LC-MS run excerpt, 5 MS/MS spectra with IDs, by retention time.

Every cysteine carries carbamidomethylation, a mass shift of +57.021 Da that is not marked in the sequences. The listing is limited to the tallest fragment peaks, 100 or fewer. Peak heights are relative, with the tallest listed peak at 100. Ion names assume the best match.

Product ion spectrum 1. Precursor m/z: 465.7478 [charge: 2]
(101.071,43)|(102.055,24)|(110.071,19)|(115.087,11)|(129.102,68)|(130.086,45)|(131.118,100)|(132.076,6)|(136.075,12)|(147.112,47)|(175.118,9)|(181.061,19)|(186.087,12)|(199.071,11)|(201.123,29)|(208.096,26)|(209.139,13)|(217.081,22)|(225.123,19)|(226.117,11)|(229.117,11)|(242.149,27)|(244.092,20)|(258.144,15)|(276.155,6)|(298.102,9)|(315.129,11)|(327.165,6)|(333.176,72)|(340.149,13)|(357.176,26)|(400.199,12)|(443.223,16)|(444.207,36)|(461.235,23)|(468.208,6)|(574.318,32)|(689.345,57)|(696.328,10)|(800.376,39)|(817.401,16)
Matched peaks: 147.112 (y1) | 276.155 (y2) | 333.176 (y3) | 461.235 (y4) | 574.318 (y5) | 689.345 (y6) | 817.401 (y7) | 242.149 (b2) | 357.176 (b3) | 129.102 (y1-H2O) | 130.086 (y1-NH3) | 258.144 (y2-H2O) | 443.223 (y4-H2O) | 444.207 (y4-NH3) | 800.376 (y7-NH3) | 400.199 (y7-H2O++) | 225.123 (b2-NH3) | 340.149 (b3-NH3) | 186.087 (int(QG)) | 201.123 (int(DL-CO)) | 229.117 (int(DL)) | 244.092 (int(QD)) | 315.129 (int(QGE)) | 101.071 (Imm-Q) | 102.055 (Imm-E)
Peptide matches:
1. LQDLQGEK: high, 99%
Formula: C39H67N11O15
Cleavages seen: 7 of 7
From protein: Protein diaphanous homolog 1 (DIAPH1, F6Y6I7)
Residues: 504-511
Neutral mass: 929.481 Da

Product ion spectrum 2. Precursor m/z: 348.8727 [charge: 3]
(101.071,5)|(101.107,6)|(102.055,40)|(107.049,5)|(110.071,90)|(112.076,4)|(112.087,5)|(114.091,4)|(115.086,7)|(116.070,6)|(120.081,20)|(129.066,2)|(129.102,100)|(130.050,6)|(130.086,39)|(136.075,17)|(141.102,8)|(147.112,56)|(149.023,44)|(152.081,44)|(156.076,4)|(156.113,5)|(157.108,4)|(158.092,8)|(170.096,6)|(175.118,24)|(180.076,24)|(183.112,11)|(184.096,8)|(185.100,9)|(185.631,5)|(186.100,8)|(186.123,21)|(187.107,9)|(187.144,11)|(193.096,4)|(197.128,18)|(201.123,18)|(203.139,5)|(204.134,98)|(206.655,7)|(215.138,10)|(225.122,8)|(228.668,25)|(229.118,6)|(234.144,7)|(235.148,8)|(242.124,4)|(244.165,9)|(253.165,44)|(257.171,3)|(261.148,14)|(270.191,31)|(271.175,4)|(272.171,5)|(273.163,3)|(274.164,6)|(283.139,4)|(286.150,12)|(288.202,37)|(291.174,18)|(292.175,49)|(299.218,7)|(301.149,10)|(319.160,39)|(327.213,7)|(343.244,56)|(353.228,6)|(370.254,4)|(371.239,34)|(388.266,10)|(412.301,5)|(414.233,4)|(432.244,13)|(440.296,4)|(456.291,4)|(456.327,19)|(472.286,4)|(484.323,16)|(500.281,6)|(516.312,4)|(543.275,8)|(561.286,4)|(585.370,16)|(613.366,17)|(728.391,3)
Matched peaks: 147.112 (y1) | 204.134 (y2) | 319.160 (y3) | 432.244 (y4) | 561.286 (y5) | 270.191 (b2) | 371.239 (b3) | 186.123 (b3++) | 484.323 (b4) | 613.366 (b5) | 129.102 (y1-H2O) | 130.086 (y1-NH3) | 187.107 (y2-NH3) | 301.149 (y3-H2O) | 414.233 (y4-H2O) | 543.275 (y5-H2O) | 253.165 (b2-NH3) | 353.228 (b3-H2O) | 343.244 (a3) | 456.327 (a4) | 585.370 (a5) | 500.281 (int(RTIE)) | 101.107 (Imm-K) | 102.055 (Imm-E) | 112.087 (Imm-R-NH3)
Peptide matches:
1. IRTIELDGK: high, 99%
Formula: C45H81N13O15
Cleavages seen: 7 of 8
Neutral mass: 1043.596 Da

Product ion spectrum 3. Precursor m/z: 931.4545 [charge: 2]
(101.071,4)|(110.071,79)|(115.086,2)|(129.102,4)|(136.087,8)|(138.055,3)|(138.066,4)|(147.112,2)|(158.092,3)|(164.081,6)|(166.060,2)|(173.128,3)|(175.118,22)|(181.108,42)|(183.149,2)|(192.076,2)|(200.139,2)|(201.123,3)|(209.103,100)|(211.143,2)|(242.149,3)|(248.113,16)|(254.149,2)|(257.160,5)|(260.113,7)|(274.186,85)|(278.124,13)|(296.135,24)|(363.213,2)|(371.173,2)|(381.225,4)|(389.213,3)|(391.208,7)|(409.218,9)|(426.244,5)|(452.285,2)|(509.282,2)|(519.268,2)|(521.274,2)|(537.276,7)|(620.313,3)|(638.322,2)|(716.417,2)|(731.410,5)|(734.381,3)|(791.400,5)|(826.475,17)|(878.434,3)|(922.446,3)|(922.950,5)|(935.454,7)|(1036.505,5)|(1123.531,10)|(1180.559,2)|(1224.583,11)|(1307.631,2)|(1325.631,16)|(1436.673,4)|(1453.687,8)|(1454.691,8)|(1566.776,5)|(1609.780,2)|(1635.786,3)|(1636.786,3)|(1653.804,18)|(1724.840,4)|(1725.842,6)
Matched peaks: 175.118 (y1) | 274.186 (y2) | 389.213 (y3) | 734.381 (y6) | 791.400 (y7) | 878.434 (y8) | 935.454 (y9) | 1036.505 (y10) | 1123.531 (y11) | 1224.583 (y12) | 1325.631 (y13) | 1453.687 (y14) | 1566.776 (y15) | 1653.804 (y16) | 1724.840 (y17) | 209.103 (b2) | 296.135 (b3) | 409.218 (b4) | 537.276 (b5) | 638.322 (b6) | 158.092 (y1-NH3) | 257.160 (y2-NH3) | 1436.673 (y14-NH3) | 1635.786 (y16-H2O) | 1636.786 (y16-NH3) | 278.124 (b3-H2O) | 391.208 (b4-H2O) | 519.268 (b5-H2O) | 620.313 (b6-H2O) | 181.108 (a2) | 381.225 (a4) | 509.282 (a5) | 922.446 (precursor-H2O++) | 173.128 (int(SL-CO)) | 201.123 (int(SL)) | 242.149 (int(LQ)) | 101.071 (Imm-Q) | 110.071 (Imm-H) | 922.950 (precursor-H2O++ 13C) | 1454.691 (y14 13C) | 1725.842 (y17 13C)
Peptide matches:
1. HASLQTTSTGSGPFTDVR: high, 99%
Formula: C78H124N24O29
Cleavages seen: 15 of 17
From protein: Fibronectin (FN1, Q28377)
Residues: 273-290
Neutral mass: 1860.894 Da

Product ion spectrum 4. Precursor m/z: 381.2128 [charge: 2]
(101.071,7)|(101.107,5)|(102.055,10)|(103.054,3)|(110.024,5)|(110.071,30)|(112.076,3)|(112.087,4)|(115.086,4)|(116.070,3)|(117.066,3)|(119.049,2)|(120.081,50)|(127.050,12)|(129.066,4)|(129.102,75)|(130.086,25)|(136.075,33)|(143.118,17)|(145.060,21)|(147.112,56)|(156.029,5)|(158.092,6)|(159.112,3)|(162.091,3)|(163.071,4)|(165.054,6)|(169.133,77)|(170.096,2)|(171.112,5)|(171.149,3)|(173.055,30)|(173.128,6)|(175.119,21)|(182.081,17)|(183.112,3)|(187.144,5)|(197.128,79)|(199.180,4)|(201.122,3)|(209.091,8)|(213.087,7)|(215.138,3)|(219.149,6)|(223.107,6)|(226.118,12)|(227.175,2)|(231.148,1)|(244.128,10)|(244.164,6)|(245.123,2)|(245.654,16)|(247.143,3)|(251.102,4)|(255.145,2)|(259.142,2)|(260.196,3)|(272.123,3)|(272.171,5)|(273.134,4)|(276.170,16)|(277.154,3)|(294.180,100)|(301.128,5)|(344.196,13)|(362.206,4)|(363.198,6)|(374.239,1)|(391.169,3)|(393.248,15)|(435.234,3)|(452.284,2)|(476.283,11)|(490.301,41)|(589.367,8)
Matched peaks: 147.112 (y1) | 294.180 (y2) | 393.248 (y3) | 490.301 (y4) | 245.654 (y4++) | 589.367 (y5) | 173.055 (b2) | 272.123 (b3) | 129.102 (y1-H2O) | 130.086 (y1-NH3) | 276.170 (y2-H2O) | 277.154 (y2-NH3) | 145.060 (a2) | 244.128 (a3) | 344.196 (int(PVF)) | 101.107 (Imm-K) | 120.081 (Imm-F)
Peptide matches:
1. DGVPVFK: high, 98%
Formula: C36H56N8O10
Cleavages seen: 5 of 6
From protein: 10-formyltetrahydrofolate dehydrogenase (ALDH1L1, H9H007)
Residues: 49-55
Neutral mass: 760.411 Da

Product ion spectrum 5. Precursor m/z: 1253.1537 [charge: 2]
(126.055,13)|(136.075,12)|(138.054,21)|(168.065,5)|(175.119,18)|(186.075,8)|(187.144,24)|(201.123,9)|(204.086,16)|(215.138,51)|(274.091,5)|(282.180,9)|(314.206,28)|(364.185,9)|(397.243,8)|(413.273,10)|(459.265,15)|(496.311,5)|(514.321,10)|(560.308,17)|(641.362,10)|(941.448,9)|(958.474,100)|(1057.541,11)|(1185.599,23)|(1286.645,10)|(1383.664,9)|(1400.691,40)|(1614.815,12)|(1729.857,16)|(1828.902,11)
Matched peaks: 175.119 (y1) | 459.265 (y4) | 958.474 (y8) | 1057.541 (y9) | 1185.599 (y11) | 1286.645 (y12) | 1400.691 (y13) | 1614.815 (y15) | 1729.857 (y16) | 1828.902 (y17) | 215.138 (b2) | 314.206 (b3) | 413.273 (b4) | 514.321 (b5) | 941.448 (y8-NH3) | 1383.664 (y13-NH3) | 496.311 (b5-H2O) | 187.144 (a2) | 201.123 (int(VT)) | 364.185 (int(VTY)) | 136.075 (Imm-Y)
Peptide matches:
1. TLVVTYVDTINTGAVPCLENAVR: high, 99%
Formula: C109H181N29O36S
Cleavages seen: 14 of 22
Neutral mass: 2504.293 Da

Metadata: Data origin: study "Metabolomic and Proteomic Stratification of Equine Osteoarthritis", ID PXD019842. Taxonomy: Equus caballus. Experimental condition: material: synovial fluid; extract: ProteoMiner depleted. The peptides result from digestion with trypsin. Measured on Q Exactive.